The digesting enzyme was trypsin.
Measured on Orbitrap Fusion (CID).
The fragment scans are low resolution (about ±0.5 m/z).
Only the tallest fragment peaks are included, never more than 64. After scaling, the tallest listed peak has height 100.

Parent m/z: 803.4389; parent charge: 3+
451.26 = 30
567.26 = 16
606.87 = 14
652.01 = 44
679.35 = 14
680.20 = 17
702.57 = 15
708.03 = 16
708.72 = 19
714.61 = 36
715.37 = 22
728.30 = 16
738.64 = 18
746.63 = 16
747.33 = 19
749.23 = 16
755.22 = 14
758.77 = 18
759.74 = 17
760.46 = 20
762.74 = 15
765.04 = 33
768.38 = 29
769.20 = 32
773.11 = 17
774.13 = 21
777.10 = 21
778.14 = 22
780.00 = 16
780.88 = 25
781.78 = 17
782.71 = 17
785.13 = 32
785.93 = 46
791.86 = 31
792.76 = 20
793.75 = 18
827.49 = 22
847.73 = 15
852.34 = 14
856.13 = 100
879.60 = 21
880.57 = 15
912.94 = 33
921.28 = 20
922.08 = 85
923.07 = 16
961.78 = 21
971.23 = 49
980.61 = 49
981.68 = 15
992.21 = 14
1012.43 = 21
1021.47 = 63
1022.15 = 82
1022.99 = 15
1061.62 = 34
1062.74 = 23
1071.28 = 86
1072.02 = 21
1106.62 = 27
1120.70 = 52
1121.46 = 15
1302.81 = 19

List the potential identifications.
APVVTVMGHVDHGKTSLLDYIR
Confidence: 99%

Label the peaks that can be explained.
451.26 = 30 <y3+>
567.26 = 16 <b6+>
606.87 = 14 <?>
652.01 = 44 <y11++>
679.35 = 14 <y5+>
680.20 = 17 <?>
702.57 = 15 <?>
708.03 = 16 <b20+++>
708.72 = 19 <?>
714.61 = 36 <y19+++ or b14++>
715.37 = 22 <?>
728.30 = 16 <?>
738.64 = 18 <?>
746.63 = 16 <?>
747.33 = 19 <?>
749.23 = 16 <?>
755.22 = 14 <?>
758.77 = 18 <?>
759.74 = 17 <?>
760.46 = 20 <?>
762.74 = 15 <?>
765.04 = 33 <?>
768.38 = 29 <?>
769.20 = 32 <?>
773.11 = 17 <?>
774.13 = 21 <?>
777.10 = 21 <?>
778.14 = 22 <?>
780.00 = 16 <y21+++>
780.88 = 25 <?>
781.78 = 17 <?>
782.71 = 17 <?>
785.13 = 32 <?>
785.93 = 46 <?>
791.86 = 31 <?>
792.76 = 20 <?>
793.75 = 18 <?>
827.49 = 22 <y14++>
847.73 = 15 <?>
852.34 = 14 <?>
856.13 = 100 <y15++>
879.60 = 21 <y7+>
880.57 = 15 <?>
912.94 = 33 <?>
921.28 = 20 <?>
922.08 = 85 <?>
923.07 = 16 <?>
961.78 = 21 <?>
971.23 = 49 <y17++>
980.61 = 49 <y8+>
981.68 = 15 <y8+ iso1>
992.21 = 14 <?>
1012.43 = 21 <?>
1021.47 = 63 <y18++>
1022.15 = 82 <?>
1022.99 = 15 <?>
1061.62 = 34 <?>
1062.74 = 23 <?>
1071.28 = 86 <y19++>
1072.02 = 21 <?>
1106.62 = 27 <b11+>
1120.70 = 52 <y20++>
1121.46 = 15 <?>
1302.81 = 19 <y11+>

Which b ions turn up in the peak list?
b6, b11 and b20.